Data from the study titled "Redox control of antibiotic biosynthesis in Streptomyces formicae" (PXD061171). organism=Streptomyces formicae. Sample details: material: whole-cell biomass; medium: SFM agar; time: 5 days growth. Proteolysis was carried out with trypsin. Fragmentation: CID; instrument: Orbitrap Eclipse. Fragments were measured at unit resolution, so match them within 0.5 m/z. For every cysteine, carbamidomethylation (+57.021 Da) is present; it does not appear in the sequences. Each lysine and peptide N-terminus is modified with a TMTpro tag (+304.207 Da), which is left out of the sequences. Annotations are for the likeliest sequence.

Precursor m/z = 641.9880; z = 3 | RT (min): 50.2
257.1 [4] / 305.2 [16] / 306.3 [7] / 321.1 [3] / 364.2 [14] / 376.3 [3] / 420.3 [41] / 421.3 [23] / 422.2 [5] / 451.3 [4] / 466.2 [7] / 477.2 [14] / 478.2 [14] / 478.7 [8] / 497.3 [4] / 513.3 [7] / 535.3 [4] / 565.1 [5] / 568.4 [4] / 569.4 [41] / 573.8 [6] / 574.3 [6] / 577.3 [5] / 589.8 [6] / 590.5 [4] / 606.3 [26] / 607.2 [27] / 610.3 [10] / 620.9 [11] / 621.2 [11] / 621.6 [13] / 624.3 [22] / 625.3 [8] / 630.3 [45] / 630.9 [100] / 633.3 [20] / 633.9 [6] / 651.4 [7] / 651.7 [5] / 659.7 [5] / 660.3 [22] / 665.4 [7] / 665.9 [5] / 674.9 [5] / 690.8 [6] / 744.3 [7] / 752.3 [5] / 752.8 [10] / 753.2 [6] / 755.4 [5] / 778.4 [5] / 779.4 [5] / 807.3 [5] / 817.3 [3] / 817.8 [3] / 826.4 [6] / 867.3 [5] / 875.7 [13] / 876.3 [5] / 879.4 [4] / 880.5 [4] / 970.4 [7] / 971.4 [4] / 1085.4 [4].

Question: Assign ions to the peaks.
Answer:
mz,ion
577.3,y5
778.4,y7 +NS
879.4,y8 +T
497.3,y9^2 +N
660.3,y13^2
420.3,b1 +D
535.3,b2 +D
606.3,b3 +A
630.9,b10^2
875.7,b15^2
257.1,y2-NH3
752.8,y15^2 or b13^2

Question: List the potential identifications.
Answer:
* DDAPGNGNTNSGVFVR, near certain

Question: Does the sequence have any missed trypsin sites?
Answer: None.

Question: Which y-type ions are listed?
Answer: y5, y7, y8, y9 and y13.

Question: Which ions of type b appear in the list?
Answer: b1, b2, b3, b10 and b15.